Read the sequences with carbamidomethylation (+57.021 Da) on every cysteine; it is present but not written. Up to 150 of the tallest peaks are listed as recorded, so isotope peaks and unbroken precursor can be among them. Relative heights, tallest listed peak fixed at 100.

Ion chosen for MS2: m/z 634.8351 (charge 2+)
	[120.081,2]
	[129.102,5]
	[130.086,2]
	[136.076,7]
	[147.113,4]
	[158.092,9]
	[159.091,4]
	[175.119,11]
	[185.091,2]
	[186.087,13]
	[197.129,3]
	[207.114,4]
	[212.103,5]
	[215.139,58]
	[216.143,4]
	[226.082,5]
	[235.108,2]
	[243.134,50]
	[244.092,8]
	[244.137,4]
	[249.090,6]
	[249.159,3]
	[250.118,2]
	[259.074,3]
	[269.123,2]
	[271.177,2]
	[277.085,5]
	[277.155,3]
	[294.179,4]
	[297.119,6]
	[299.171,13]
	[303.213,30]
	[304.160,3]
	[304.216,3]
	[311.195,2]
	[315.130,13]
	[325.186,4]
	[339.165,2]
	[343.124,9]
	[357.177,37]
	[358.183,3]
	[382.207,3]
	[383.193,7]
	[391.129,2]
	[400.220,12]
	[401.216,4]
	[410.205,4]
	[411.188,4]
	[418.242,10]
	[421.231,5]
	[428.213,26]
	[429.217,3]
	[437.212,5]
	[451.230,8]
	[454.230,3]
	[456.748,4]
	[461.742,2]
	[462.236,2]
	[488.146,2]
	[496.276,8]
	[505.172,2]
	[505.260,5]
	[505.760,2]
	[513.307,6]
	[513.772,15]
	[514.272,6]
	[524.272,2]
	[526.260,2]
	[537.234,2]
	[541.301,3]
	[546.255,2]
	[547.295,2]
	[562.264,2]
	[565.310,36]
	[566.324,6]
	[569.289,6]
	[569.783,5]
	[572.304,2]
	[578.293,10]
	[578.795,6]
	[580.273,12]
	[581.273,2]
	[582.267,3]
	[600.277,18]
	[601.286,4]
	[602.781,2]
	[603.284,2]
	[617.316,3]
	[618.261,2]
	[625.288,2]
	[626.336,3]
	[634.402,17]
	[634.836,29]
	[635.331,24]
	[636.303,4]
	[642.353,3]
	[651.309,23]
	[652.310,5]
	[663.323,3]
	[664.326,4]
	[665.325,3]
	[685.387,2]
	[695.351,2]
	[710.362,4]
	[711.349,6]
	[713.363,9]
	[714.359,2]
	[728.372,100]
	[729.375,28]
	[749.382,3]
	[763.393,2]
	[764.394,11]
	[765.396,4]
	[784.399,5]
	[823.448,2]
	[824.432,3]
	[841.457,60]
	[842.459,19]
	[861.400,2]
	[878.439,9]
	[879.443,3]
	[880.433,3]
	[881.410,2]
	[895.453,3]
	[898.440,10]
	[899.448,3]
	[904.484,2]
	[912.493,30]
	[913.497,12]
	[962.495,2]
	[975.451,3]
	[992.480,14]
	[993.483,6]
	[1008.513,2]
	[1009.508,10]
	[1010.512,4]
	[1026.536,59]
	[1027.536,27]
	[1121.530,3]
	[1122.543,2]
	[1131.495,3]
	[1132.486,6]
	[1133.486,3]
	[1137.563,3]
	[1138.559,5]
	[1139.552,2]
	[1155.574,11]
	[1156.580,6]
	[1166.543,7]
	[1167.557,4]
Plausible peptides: {"LENALYFDRK": "99%"}
Mods: none; Molecular formula: C58H89N15O17; Calculated monoisotopic mass: 1267.6561 Da; Precursor error: -0.3 ppm; Intensity explained: 68%; Backbone bonds with an ion: 9 of 9; Observed mass: 1267.656 Da; Order taken from the database: none
Peak labels: Imm-F = 120.081, y1-H2O = 129.102, y1-NH3 = 130.086, Imm-Y = 136.076, y1 = 147.113, int NA-CO = 158.092, int NA = 186.087, a2 = 215.139, a2 isotope = 216.143, int EN-H2O = 226.082, b2 = 243.134, int EN = 244.092, b2 isotope = 244.137, int LY-CO = 249.159, int LY = 277.155, int ENA-H2O = 297.119, int NAL = 299.171, y2 = 303.213, y2 isotope = 304.216, int ENA = 315.130, b3-H2O = 339.165, b3 = 357.177, b3 isotope = 358.183, a4 = 400.220, y3-NH3 = 401.216, b4-H2O = 410.205, b4-NH3 = 411.188, y3 = 418.242, y6++ = 421.231, b4 = 428.213, b4 isotope = 429.217, y7++ = 456.748, int NALY = 462.236, y8-NH3++ = 505.260, y8-NH3++ isotope = 505.760, y8++ = 513.772, y8++ isotope = 514.272, b5-NH3 = 524.272, b5 = 541.301, y4-H2O = 547.295, y4 = 565.310, y9-H2O++ = 569.289, y9-NH3++ = 569.783, y9++ = 578.293, y9++ isotope = 578.795, int YFDR = 582.267, precursor++ = 634.836, y5-H2O = 710.362, y5-NH3 = 711.349, y5 = 728.372, y5 isotope = 729.375, y6-H2O = 823.448, y6-NH3 = 824.432, y6 = 841.457, y6 isotope = 842.459, y7 = 912.493, y7 isotope = 913.497, y8-NH3 = 1009.508, y8-NH3 isotope = 1010.512, y8 = 1026.536, y8 isotope = 1027.536, y9-H2O = 1137.563, y9-NH3 = 1138.559, y9 = 1155.574, y9 isotope = 1156.580

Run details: The sample: run type: standard. Precursor fragmentation: HCD. The sample consists of synthetic peptides.